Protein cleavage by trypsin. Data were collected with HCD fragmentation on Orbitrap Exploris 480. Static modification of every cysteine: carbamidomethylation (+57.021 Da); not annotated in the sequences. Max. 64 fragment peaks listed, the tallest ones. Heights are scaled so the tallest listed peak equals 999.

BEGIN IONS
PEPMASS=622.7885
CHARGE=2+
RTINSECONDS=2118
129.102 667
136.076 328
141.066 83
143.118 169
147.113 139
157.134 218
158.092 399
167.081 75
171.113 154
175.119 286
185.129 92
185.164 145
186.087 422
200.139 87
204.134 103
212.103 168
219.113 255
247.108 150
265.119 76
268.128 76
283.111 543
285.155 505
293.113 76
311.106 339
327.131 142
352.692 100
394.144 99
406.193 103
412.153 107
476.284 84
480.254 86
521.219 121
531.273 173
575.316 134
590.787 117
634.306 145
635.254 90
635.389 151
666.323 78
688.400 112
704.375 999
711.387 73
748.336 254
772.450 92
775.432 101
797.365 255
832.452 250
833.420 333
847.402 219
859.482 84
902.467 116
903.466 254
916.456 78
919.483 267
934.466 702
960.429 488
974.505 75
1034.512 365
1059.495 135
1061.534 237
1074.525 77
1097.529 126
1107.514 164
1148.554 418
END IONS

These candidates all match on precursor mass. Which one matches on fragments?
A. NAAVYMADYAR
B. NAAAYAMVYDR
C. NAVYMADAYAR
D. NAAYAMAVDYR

C. Matching the b and y ions to the spectrum gives 3 for A, 3 for B, 8 for C and 3 for D.

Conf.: 0.99
Fragment annotation: 136.076 imm(Y); 158.092 a2; 175.119 y1; 186.087 b2; 268.128 b3-NH3; 285.155 b3; 480.254 y4; 666.323 y6; 797.365 y7; 960.429 y8; 1059.495 y9